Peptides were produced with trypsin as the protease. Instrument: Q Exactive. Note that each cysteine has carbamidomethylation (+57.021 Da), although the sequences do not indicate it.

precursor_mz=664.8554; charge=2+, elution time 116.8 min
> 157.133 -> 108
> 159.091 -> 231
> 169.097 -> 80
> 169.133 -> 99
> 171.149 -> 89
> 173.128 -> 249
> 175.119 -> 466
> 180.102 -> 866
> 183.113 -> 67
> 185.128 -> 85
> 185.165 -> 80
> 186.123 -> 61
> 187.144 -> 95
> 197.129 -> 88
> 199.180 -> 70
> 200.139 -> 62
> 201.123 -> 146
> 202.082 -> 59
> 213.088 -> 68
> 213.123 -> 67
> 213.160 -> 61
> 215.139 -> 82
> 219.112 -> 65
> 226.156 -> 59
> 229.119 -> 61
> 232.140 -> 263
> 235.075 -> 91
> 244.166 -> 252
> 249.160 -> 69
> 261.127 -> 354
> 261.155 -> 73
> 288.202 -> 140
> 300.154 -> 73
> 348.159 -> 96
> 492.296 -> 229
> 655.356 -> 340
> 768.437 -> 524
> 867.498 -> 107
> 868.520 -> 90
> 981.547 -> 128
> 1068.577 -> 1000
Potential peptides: {"IM(+15.99)SNVLYFIGR": "confident"}
Mods: oxidation on M2
Chemical formula: C61H97N15O16S
Calculated mass: 1327.6958 Da
Precursor error: +0.3 ppm
Matched intensity: 53%
Cleavages seen: 8 of 10
Precursor neutral mass: 1327.696 Da
Identified fragments: y9 (1068.577); y6 (768.437); y1 (175.119); b2 (261.127); y5 (655.356); y2 (232.140); y4 (492.296); y8 (981.547); y7 (867.498); b3 (348.159); M(+15.99)S internal (235.075); b2-CH4SO (197.129); VL-CO internal (185.165); VL internal (213.160); SN internal (202.082)